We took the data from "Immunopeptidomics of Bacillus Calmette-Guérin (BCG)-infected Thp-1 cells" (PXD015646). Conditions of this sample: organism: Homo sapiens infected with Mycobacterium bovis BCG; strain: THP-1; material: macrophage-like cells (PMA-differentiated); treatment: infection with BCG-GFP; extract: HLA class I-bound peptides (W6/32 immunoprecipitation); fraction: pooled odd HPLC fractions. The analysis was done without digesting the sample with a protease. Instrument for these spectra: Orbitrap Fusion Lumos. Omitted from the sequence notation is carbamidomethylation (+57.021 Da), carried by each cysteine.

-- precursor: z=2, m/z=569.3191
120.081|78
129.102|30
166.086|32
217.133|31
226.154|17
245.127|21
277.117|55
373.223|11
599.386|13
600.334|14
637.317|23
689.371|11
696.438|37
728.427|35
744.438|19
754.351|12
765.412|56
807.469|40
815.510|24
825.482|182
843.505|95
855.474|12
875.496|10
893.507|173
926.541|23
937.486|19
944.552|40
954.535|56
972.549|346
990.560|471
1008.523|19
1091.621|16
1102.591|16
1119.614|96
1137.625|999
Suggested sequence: FPKKKDVEF, probability 0.99
Chemical formula: C55H84N12O14; Theoretical neutral mass: 1136.6230 Da; Precursor error: +0.6 ppm; Share of listed intensity explained: 83%; Bonds covered: 7 of 8; Stretches of unproven order: K5-D6
Peak annotations: precursor 1137.63 | y(8) 990.56 | b(8) 972.55 | y(7) 893.51 | b(7) 843.51 | Imm-F 120.08 | y(6) 765.41 | b(8)-H2O 954.54 | y(2)-H2O 277.12 | a(8) 944.55 | internal PKKKDV 696.44 | y(1) 166.09 | a(2) 217.13 | a(7) 815.51 | y(5) 637.32 | b(2) 245.13 | b(6) 744.44 | internal PK 226.15 | b(3) 373.22 | y(7)-H2O 875.50